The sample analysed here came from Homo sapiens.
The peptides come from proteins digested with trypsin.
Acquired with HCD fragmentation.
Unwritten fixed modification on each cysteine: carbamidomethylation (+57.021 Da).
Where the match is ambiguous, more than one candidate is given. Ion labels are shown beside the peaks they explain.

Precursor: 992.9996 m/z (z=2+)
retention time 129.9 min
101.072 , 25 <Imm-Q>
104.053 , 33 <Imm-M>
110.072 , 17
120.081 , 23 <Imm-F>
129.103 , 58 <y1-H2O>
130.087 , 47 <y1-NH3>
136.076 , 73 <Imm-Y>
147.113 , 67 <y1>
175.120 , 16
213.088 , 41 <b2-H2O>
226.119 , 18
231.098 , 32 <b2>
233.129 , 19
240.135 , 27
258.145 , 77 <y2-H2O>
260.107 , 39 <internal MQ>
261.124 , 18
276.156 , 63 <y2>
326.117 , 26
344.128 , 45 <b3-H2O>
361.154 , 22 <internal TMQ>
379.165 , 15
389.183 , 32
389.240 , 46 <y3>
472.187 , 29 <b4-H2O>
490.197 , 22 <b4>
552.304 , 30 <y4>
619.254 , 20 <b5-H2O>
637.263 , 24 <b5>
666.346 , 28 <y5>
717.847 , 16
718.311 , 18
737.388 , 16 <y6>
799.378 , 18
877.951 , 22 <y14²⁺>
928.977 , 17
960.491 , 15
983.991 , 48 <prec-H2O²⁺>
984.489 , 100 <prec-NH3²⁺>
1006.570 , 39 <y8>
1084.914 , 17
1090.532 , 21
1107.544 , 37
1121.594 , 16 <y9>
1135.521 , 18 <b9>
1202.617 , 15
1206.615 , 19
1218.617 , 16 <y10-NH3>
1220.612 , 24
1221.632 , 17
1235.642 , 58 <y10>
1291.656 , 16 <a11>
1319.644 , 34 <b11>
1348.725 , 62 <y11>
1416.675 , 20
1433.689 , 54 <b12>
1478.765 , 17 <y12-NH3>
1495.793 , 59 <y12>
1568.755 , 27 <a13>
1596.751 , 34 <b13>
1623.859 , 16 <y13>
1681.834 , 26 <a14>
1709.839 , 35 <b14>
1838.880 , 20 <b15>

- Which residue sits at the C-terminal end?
  Lysine, i.e. K.

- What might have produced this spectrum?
  * ETMQFLNDRLANYLEK (0.99)

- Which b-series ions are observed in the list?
  b2, b4, b5, b9, b11, b12, b13, b14 and b15.